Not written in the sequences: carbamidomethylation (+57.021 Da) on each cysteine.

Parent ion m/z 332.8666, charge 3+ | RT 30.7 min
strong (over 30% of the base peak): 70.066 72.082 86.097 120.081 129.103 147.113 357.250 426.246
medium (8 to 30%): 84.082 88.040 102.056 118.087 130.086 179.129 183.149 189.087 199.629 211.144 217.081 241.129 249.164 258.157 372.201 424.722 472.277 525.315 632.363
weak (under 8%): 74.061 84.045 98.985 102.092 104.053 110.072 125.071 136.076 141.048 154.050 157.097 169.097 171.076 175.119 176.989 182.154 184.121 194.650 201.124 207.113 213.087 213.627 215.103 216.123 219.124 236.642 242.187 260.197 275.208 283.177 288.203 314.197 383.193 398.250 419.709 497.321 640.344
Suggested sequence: TRPAVDPIK
Confidence: confident
Molecular formula: C44H77N13O13
Intensity explained: 63%
Bond coverage: 6 of 8
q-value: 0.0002
Species: Pristionchus pacificus
Order taken from the database: T1-R2, P3-A4
Ion assignments: 70.07 (P immonium), 72.08 (V immonium), 74.06 (y1 2+), 84.08 (K-NH3 immonium), 86.10 (L/I immonium), 88.04 (D immonium), 129.10 (y1-H2O), 130.09 (y1-NH3), 147.11 (y1), 169.10 (int(PA)), 179.13 (y3 2+), 183.15 (int(PI-CO)), 211.14 (int(PI)), 213.09 (int(DP)), 213.63 (b4 2+), 215.10 (int(VD)), 236.64 (y4 2+), 241.13 (b2-NH3), 242.19 (y2-H2O), 258.16 (b2), 260.20 (y2), 357.25 (y3), 383.19 (int(PAVD)), 398.25 (a4), 426.25 (b4), 472.28 (y4), 497.32 (a5), 525.32 (b5), 640.34 (b6)

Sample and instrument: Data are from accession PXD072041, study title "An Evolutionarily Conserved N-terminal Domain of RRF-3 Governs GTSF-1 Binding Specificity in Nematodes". Species listed for the study: Caenorhabditis briggsae and Pristionchus pacificus. Conditions of this sample: material: whole animals (gravid adults); genotype: wild type; treatment: IgG control (rabbit IgG); time: adult; extract: immunoprecipitation. The digesting enzyme was trypsin. Which instrument and fragmentation? Q Exactive Plus and HCD.